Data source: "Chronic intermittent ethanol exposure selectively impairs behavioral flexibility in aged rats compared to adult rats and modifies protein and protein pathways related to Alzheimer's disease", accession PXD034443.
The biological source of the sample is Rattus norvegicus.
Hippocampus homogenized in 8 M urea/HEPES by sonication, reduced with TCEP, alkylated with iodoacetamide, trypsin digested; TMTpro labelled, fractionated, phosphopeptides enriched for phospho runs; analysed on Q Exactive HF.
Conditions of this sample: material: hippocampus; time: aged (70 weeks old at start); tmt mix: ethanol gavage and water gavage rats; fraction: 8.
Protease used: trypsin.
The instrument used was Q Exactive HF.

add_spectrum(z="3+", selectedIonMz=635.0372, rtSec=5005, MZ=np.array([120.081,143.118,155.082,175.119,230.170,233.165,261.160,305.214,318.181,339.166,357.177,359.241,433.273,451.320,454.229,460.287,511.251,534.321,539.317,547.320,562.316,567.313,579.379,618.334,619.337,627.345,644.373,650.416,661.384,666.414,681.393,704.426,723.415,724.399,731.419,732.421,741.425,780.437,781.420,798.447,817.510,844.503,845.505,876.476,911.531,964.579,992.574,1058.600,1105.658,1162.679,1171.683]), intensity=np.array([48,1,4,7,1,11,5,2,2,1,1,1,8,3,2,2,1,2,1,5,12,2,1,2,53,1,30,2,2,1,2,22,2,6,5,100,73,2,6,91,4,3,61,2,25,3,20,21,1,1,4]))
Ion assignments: 175.12 y1 +R, 359.24 y3 +AI, 460.29 y4 +T, 547.32 y5 +S, 644.37 y6 +P, 741.43 y7 +P, 798.45 y8 +G, 911.53 y9 +I, 1058.60 y10 +F, 1171.68 y11 +I, 433.27 b1 +[TMTpro]-Q, 562.32 b2 +E, 619.34 b3 +G, 732.42 b4 +I, 845.51 b5 +I, 992.57 b6 +F, 1105.66 b7 +I, 1162.68 b8 +G, 627.35 y6-NH3, 723.42 y7-H2O, 724.40 y7-NH3, 780.44 y8-H2O, 781.42 y8-NH3, 534.32 a2, 704.43 a4, 817.51 a5, 964.58 a6, 155.08 int. GP, 233.17 int. IF-CO, 261.16 int. IF, 318.18 int. FIG, 339.17 int. GPPS, 357.18 int. PSTA, 454.23 int. PPSTA, 567.31 int. PPSTAI, 120.08 imm F, 305.21 cleaved tag
Top hit: [TMTpro]-QEGIIFIGPPSTAIR [confident]
Chemical formula: C81[13C]7H144N20[15N]2O24 | Calculated monoisotopic mass: 1902.0899 Da | Matched intensity: 96% | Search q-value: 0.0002 | Protein match: Methylcrotonoyl-CoA carboxylase subunit alpha, mitochondrial (Mccc1, Q5I0C3) | Position in protein: 140-154